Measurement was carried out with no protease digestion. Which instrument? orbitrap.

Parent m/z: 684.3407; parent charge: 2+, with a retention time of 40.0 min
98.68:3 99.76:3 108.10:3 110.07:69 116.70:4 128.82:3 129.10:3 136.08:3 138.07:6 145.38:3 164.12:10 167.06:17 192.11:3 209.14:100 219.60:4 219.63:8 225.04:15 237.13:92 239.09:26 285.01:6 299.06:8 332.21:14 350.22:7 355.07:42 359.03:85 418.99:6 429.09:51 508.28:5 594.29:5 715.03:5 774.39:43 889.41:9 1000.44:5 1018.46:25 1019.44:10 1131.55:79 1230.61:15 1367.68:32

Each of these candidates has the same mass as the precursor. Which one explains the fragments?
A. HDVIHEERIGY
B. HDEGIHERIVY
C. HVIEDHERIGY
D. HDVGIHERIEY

Answer: C
Match counts for b and y ions: 2 for A, 1 for B, 9 for C and 1 for D.

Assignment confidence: 99%
Peak assignments: a2 = 209.14, b2 = 237.13, y9 = 1131.55, imm(H) = 110.07, y6 = 774.39, y8 = 1018.46, y10 = 1230.61, b3-H2O = 332.21, y7 = 889.41, b3 = 350.22, b5 = 594.29, y4 = 508.28, y8-H2O = 1000.44, imm(Y) = 136.08